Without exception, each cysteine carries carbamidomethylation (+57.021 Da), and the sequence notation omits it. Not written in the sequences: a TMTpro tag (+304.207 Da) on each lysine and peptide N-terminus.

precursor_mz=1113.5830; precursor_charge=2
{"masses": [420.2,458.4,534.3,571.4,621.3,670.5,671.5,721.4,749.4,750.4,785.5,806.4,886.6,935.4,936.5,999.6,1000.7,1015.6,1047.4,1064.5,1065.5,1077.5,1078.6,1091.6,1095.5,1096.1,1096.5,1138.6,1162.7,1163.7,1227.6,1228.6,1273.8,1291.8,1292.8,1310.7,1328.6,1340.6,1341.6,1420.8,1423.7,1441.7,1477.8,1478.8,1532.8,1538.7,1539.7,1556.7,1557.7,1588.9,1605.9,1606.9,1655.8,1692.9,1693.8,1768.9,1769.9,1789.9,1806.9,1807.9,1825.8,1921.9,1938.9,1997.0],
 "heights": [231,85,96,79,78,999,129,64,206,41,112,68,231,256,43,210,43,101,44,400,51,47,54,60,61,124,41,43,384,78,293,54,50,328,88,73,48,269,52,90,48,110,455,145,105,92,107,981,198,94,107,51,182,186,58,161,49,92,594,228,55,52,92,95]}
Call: DNSQGEEYLTDVLGILR
Assignment confidence: 0.99
Precursor error: +0.6 ppm; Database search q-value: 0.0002; Organism: Streptomyces formicae; Precursor neutral mass: 2225.151 Da; Residues the ladder does not order: L16-R17
Fragment assignments: b(1) 420.2; y(4) 458.4; b(2) 534.3; y(5) 571.4; b(3) 621.3; y(6) 670.5; y(6) isotope 671.5; a(4) 721.4; b(4) 749.4; b(4) isotope 750.4; y(7) 785.5; b(5) 806.4; y(8) 886.6; b(6) 935.4; b(6) isotope 936.5; y(9) 999.6; y(9) isotope 1000.7; b(7)-NH3 1047.4; b(7) 1064.5; b(7) isotope 1065.5; y(10) 1162.7; y(10) isotope 1163.7; b(8) 1227.6; b(8) isotope 1228.6; y(11)-H2O 1273.8; y(11) 1291.8; y(11) isotope 1292.8; b(9) 1340.6; b(9) isotope 1341.6; y(12) 1420.8; b(10)-H2O 1423.7; b(10) 1441.7; y(13) 1477.8; y(13) isotope 1478.8; b(11)-H2O 1538.7; b(11)-NH3 1539.7; b(11) 1556.7; b(11) isotope 1557.7; y(14)-NH3 1588.9; y(14) 1605.9; y(14) isotope 1606.9; b(12) 1655.8; y(15) 1692.9; y(15) isotope 1693.8; b(13) 1768.9; b(13) isotope 1769.9; y(16)-NH3 1789.9; y(16) 1806.9; b(14) 1825.8; b(15)-NH3 1921.9; b(15) 1938.9

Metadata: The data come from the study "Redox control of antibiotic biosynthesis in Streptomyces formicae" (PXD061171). Sample: Streptomyces formicae. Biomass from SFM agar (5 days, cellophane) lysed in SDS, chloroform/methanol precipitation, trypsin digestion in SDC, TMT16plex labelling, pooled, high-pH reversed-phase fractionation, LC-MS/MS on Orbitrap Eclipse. Recorded for this sample: material: whole-cell biomass; medium: SFM agar; time: 5 days growth. Digest: trypsin. Acquired on Orbitrap Eclipse with CID. Low-resolution MS/MS; allow 0.5 m/z on fragment masses.